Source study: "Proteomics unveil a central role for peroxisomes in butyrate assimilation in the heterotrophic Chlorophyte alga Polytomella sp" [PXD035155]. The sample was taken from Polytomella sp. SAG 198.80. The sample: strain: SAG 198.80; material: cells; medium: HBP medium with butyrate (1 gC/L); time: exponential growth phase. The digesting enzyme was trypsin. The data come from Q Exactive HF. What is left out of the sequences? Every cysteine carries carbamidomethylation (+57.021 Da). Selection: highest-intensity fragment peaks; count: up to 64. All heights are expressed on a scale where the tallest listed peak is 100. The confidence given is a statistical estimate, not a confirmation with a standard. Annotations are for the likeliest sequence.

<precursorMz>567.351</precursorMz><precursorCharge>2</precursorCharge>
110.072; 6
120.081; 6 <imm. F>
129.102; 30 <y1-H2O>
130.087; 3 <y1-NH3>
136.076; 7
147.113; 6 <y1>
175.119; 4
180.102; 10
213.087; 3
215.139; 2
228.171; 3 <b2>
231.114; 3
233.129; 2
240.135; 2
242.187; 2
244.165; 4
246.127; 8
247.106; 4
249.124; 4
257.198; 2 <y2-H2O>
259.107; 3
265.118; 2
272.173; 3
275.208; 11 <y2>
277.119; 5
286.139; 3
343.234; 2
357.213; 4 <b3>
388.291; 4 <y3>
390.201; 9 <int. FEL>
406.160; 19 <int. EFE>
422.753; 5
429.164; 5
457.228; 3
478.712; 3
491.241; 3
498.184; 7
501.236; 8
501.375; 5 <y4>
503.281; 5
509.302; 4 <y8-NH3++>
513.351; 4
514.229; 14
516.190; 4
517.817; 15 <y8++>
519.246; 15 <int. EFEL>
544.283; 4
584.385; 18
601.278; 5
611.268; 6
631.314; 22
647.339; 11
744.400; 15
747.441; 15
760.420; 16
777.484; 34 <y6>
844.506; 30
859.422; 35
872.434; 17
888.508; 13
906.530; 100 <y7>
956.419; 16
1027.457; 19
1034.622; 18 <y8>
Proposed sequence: VKEFELIKK
Reliability: 0.99
Modified residues: none
Calculated monoisotopic mass: 1132.6856 Da
Share of listed intensity explained: 43%
Bonds covered: 7 of 8
Observed mass: 1132.687 Da
Residues whose order the peaks leave open: F4-E5